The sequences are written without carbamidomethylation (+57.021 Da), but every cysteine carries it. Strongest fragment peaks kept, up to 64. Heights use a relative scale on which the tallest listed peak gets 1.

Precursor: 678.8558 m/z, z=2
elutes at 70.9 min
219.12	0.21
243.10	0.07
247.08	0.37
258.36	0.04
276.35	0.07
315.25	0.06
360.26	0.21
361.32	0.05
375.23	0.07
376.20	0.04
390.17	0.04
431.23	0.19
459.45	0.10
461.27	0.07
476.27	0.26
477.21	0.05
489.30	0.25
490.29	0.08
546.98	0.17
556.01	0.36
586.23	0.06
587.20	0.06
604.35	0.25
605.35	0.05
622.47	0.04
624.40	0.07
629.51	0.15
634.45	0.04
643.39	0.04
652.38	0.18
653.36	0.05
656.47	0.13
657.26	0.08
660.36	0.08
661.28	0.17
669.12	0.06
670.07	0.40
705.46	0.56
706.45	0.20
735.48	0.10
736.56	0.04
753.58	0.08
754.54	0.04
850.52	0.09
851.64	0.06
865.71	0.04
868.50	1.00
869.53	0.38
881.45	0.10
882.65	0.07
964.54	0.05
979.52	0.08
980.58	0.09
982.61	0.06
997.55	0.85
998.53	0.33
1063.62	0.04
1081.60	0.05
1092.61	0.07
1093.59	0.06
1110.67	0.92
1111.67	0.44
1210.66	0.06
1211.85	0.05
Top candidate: VFLEYTQTVEK (confidence 0.99)
Elemental formula: C63H97N13O20
Monoisotopic mass: 1355.6973 Da
Precursor error: -0.2 ppm
Share of listed intensity explained: 85%
Bonds covered: 10 of 10
Protein: Pyruvate carboxylase (HNR31_000896, A0A7V9Z4Z8)
Position in protein: 984-994
Precursor neutral mass: 1355.697 Da
Matched peaks: 375.23 [y(3)]; 476.27 [y(4)]; 604.35 [y(5)]; 705.46 [y(6)]; 868.50 [y(7)]; 997.55 [y(8)]; 1110.67 [y(9)]; 556.01 [y(9)++]; 629.51 [y(10)++]; 247.08 [b(2)]; 360.26 [b(3)]; 489.30 [b(4)]; 652.38 [b(5)]; 881.45 [b(7)]; 982.61 [b(8)]; 1081.60 [b(9)]; 1210.66 [b(10)]; 850.52 [y(7)-H2O]; 979.52 [y(8)-H2O]; 980.58 [y(8)-NH3]; 1092.61 [y(9)-H2O]; 546.98 [y(9)-H2O++]; 634.45 [b(5)-H2O]; 735.48 [b(6)-H2O]; 964.54 [b(8)-H2O]; 1063.62 [b(9)-H2O]; 219.12 [a(2)]; 461.27 [a(4)]; 624.40 [a(5)]; 670.07 [p-H2O++]; 361.32 [b(3) isotope]; 477.21 [y(4) isotope]; 490.29 [b(4) isotope]; 605.35 [y(5) isotope]; 653.36 [b(5) isotope]; 706.45 [y(6) isotope]; 736.56 [b(6)-H2O isotope]; 869.53 [y(7) isotope]; 882.65 [b(7) isotope]; 998.53 [y(8) isotope]; 1111.67 [y(9) isotope]; 1211.85 [b(10) isotope]

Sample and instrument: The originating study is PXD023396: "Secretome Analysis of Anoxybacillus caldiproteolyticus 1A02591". Species: Thermaerobacillus caldiproteolyticus. Conditions of this sample: strain: 1A02591; material: culture supernatant (secretome); medium: casein medium (0.3% casein, 0.2% yeast extract, artificial seawater, pH 7.5); time: 12 h growth at 55°C; extract: TCA/acetone precipitated proteins, trypsin digest; genome: JAEILW000000000. The protease here was trypsin. For these measurements the instrument was LTQ Orbitrap Elite and fragmentation was done by CID. Fragments were measured at unit resolution, so match them within 0.5 m/z.